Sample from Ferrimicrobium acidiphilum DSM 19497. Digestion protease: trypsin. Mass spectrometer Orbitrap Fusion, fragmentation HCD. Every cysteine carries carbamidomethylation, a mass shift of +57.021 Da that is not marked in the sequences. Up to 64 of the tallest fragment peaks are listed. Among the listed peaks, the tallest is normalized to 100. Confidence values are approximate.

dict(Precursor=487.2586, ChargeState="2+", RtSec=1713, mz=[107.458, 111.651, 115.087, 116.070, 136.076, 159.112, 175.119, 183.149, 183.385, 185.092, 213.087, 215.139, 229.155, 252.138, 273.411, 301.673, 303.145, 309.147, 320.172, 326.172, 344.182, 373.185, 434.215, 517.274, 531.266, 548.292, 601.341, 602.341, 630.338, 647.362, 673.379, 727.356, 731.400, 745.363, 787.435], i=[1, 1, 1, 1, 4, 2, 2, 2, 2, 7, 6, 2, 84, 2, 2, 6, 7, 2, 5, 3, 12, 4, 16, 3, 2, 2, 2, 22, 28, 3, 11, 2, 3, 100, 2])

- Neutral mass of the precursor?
  972.503 Da = 2 × (m/z − 1.00728).

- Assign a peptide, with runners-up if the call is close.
  * YRNPVDPL	firm

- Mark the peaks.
  imm Y at 136.076; internal-DP-28 at 185.092; internal-DP at 213.087; y2 at 229.155; b2-17 at 303.145; b2 at 320.172; y3-18 at 326.172; y3 at 344.182; b6^2+ at 373.185; b3 at 434.215; b4 at 531.266; a5 at 602.341; b5 at 630.338; b6-18 at 727.356; b6 at 745.363

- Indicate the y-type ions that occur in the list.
  y2 and y3.

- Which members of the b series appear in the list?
  b2, b3, b4, b5 and b6.

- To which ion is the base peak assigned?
  m/z 745.363 is due to b6, that is, the first 6 residues (YRNPVD), charge 1+.

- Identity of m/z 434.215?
  At m/z 434.215: b3, corresponding to the first 3 residues (YRN), charge 1+.